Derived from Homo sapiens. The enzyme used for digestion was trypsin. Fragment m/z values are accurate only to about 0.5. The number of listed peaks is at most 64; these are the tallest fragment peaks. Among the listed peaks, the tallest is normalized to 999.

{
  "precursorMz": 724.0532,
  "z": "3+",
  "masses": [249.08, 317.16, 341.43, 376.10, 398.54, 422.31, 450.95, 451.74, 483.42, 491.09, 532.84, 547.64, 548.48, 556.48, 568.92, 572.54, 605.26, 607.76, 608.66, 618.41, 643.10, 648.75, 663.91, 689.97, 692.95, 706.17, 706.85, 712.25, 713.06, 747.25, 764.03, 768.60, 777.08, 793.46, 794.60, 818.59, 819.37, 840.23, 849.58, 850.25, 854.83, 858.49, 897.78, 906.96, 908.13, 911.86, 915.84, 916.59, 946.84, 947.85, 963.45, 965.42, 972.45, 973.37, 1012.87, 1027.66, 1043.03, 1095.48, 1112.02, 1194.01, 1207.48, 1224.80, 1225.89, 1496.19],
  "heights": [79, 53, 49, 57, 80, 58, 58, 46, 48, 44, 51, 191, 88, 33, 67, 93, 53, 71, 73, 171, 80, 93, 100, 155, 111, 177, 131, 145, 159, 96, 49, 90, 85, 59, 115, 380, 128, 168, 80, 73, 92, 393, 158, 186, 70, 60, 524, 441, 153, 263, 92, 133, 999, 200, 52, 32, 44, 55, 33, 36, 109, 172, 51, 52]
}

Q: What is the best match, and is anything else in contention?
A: NLLDEELQRLKAEATEAAR 99%

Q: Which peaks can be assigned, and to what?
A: 317.16 [y3], 341.43 [b3], 547.64 [y5 or b9-H2O++], 556.48 [b9++], 572.54 [y15+++], 608.66 [y11++], 618.41 [y6], 648.75 [y17+++], 777.08 [b13++], 793.46 [y14++], 818.59 [y8], 915.84 [y16++], 946.84 [y9], 963.45 [b17++ or y17-H2O++], 972.45 [y17++], 1224.80 [b10], 1225.89 [b10 isotope]

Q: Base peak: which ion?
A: m/z 972.45 is assigned as y17++, that is, the last 17 residues (LDEELQRLKAEATEAAR), charge 2+.